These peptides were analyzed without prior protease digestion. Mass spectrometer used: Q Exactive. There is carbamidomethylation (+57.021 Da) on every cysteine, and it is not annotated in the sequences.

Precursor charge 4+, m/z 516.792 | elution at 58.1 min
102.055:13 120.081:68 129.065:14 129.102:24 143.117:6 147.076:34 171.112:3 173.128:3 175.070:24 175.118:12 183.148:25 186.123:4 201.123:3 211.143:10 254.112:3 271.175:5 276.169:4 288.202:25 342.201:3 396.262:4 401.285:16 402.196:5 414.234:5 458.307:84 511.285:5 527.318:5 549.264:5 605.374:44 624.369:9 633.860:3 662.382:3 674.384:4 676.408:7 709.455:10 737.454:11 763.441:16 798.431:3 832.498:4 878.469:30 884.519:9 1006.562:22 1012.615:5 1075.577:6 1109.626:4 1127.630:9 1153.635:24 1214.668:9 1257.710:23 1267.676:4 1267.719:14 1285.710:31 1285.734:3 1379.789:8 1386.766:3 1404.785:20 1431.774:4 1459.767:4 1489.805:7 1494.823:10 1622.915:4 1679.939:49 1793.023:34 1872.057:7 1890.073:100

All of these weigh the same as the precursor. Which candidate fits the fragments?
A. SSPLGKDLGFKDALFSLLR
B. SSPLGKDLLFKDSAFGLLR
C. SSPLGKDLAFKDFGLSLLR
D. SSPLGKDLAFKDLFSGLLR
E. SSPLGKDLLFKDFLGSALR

Option B: SSPLGKDLLFKDSAFGLLR. Counting the matched b and y ions gives 12 for A, 19 for B, 12 for C, 13 for D and 15 for E.

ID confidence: confident, 99%
Ion assignments: 120.081 = imm(F), 143.117 = LG-CO internal, 147.076 = a2, 171.112 = LG internal, 175.070 = b2, 175.118 = y1, 183.148 = PL-CO internal, 186.123 = GK internal, 211.143 = PL internal, 254.112 = b3-H2O, 271.175 = y2-NH3, 276.169 = FK internal, 288.202 = y2, 342.201 = DLL internal, 401.285 = y3, 402.196 = KDSA internal, 414.234 = LGKD internal, 458.307 = y4, 511.285 = PLGKD internal, 605.374 = y5, 624.369 = PLGKDL internal, 633.860 = y11(2+), 676.408 = y6, 763.441 = y7, 798.431 = b8, 878.469 = y8, 1006.562 = y9, 1153.635 = y10, 1379.789 = y12, 1431.774 = a14, 1459.767 = b14, 1494.823 = y13, 1622.915 = y14, 1679.939 = y15, 1793.023 = y16, 1872.057 = y17-H2O, 1890.073 = y17